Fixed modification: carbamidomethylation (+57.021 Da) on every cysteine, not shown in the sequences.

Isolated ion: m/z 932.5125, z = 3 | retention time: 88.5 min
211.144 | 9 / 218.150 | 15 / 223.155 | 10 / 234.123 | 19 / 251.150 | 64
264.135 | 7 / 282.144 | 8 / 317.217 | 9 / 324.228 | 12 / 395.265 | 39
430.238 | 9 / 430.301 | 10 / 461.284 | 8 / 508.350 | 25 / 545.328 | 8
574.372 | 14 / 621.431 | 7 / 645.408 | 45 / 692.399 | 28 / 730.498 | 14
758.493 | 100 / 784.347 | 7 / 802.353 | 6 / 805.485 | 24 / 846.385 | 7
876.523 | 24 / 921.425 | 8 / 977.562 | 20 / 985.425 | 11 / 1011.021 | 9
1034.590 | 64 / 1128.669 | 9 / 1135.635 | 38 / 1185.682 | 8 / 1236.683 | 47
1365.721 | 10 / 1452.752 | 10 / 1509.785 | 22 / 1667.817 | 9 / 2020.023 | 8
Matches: {"LHPLIAIPTTAGTGSETTGTAIFDLVAK": 0.99}
Modified residues: none; Monoisotopic mass: 2794.5117 Da; Error: +1.4 ppm; Share of listed intensity explained: 88%; Backbone bonds with an ion: 21 of 27; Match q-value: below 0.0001; Taxon: Sordaria macrospora; Observed mass: 2794.516 Da
What each peak is: {"211.144": "int PL", "218.150": "y2", "223.155": "a2", "251.150": "b2", "317.217": "y3", "324.228": "int PLI", "395.265": "int PLIA", "430.301": "y4", "461.284": "b4", "508.350": "int PLIAI", "545.328": "y5", "574.372": "b5", "645.408": "b6", "692.399": "y6", "730.498": "a7", "758.493": "b7", "805.485": "y7", "876.523": "y8", "977.562": "y9", "1011.021": "y21-NH3 2+", "1034.590": "y10", "1128.669": "b11", "1135.635": "y11", "1185.682": "b12", "1236.683": "y12", "1365.721": "y13", "1452.752": "y14", "1509.785": "y15", "2020.023": "y21-H2O"}

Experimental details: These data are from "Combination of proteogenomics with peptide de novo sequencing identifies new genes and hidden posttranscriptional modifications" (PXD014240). Organism: Sordaria macrospora. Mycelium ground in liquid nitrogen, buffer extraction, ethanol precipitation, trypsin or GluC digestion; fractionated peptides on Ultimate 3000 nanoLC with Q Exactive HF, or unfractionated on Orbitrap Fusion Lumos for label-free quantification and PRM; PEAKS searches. Peptides were generated by digestion with trypsin.